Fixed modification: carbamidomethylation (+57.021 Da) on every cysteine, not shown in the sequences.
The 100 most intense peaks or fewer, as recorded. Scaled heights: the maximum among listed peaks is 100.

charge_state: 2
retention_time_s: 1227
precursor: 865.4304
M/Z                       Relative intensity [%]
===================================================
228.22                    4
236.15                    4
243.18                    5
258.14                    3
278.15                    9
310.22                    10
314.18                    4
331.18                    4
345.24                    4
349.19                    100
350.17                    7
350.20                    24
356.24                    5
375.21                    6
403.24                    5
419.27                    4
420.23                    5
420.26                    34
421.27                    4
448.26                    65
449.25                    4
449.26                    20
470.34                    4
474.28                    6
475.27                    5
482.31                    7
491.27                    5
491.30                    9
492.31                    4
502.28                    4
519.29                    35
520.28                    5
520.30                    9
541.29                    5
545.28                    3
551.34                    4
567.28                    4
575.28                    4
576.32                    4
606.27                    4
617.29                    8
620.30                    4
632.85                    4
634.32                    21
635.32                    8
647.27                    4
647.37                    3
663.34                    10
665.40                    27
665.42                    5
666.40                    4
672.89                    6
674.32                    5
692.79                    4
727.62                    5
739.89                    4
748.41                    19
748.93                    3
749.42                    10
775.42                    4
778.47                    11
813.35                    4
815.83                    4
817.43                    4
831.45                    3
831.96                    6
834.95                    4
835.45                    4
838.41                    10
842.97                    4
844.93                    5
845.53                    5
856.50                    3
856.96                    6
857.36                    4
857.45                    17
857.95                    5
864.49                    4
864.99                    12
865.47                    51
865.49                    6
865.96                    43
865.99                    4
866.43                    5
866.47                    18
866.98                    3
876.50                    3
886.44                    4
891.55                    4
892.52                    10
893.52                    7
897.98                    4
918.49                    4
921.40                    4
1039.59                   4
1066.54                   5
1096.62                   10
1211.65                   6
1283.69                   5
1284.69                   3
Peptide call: AYNVADGFNLNQLYK
P(correct): 0.99
Other candidates: -
PTMs: none; Chemical formula: C79H116N20O24; Calculated monoisotopic mass: 1728.8471 Da; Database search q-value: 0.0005; Protein match: Sporulation protein RMD8 (RMD8, P43620); Position in protein: 193-207; Organism: Saccharomyces cerevisiae; Measured neutral mass: 1728.846 Da; Peptide ends: one end was not made by the enzyme
Explained peaks:
| m/z | ion |
|---|---|
| 310.22 | y2 |
| 551.34 | y4 |
| 665.40 | y5 |
| 778.47 | y6 |
| 892.52 | y7 |
| 1039.59 | y8 |
| 1096.62 | y9 |
| 1211.65 | y10 |
| 748.41 | y13^2+ |
| 349.19 | b3 |
| 448.26 | b4 |
| 519.29 | b5 |
| 634.32 | b6 |
| 838.41 | b8 |
| 647.37 | y5-H2O |
| 331.18 | b3-H2O |
| 502.28 | b5-NH3 |
| 617.29 | b6-NH3 |
| 674.32 | b7-NH3 |
| 420.26 | a4 |
| 491.30 | a5 |
| 663.34 | a7 |
| 350.17 | b3 isotope |
| 449.25 | b4 isotope |
| 635.32 | b6 isotope |
| 893.52 | y7 isotope |

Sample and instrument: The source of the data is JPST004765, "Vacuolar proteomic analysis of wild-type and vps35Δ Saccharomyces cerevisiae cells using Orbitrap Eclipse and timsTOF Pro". Sample source (organism): Saccharomyces cerevisiae. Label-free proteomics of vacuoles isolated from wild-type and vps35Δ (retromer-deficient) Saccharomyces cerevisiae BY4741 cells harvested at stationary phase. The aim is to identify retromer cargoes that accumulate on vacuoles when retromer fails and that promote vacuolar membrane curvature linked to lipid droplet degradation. The sample: strain: BY4741; material: isolated vacuoles; genotype: vps35 deletion; time: stationary phase. Digestion was done with trypsin. MS2 resolution: low (0.5 m/z tolerance).